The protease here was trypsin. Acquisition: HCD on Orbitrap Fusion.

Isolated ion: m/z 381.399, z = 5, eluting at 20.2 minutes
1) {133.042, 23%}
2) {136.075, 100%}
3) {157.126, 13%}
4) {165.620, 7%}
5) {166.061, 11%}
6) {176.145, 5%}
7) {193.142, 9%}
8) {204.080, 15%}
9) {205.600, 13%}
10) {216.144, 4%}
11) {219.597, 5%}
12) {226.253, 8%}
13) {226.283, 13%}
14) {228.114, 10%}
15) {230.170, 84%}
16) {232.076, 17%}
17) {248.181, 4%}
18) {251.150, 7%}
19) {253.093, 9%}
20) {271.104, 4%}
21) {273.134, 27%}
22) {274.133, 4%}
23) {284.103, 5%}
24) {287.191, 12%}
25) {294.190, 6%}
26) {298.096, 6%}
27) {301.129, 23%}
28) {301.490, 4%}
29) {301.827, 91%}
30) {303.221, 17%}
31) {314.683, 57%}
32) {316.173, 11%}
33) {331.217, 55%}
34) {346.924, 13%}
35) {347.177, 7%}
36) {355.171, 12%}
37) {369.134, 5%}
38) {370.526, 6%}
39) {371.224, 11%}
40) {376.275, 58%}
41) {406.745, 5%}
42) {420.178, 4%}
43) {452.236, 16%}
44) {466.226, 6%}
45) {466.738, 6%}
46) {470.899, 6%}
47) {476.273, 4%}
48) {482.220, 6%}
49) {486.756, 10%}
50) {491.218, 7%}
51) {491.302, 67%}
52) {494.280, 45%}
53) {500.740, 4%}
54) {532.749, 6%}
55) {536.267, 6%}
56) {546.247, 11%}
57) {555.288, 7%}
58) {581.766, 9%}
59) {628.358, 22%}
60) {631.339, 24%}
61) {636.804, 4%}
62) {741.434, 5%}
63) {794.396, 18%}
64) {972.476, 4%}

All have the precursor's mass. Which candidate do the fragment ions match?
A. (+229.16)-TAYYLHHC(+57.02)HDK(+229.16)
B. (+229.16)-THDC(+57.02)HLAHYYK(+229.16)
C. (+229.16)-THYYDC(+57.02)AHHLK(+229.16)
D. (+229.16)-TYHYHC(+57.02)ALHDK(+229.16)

(+229.16)-TYHYHC(+57.02)ALHDK(+229.16), candidate D. Matched fragment ions of the b and y series: 5 for A, 2 for B, 7 for C and 18 for D.

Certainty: 99%
Fragment matches: 133.042 -> Imm-C(cam); 136.075 -> Imm-Y; 204.080 -> int(C(+57.02)A-CO); 230.170 -> cleaved tag; 232.076 -> int(C(+57.02)A); 251.150 -> int(LH); 253.093 -> int(HD); 273.134 -> int(YH-CO); 298.096 -> int(HC(+57.02)); 301.129 -> int(YH); 303.221 -> a1; 314.683 -> y3^2; 316.173 -> b3^2; 331.217 -> b1; 369.134 -> int(HC(+57.02)A); 370.526 -> y7^3; 371.224 -> y4^2; 376.275 -> y1; 406.745 -> y5^2; 466.226 -> b5^2; 476.273 -> b2-H2O; 482.220 -> int(HC(+57.02)AL); 486.756 -> y6^2; 491.302 -> y2; 494.280 -> b2; 546.247 -> b6^2; 555.288 -> y7^2; 581.766 -> b7^2; 628.358 -> y3; 631.339 -> b3; 741.434 -> y4; 794.396 -> b4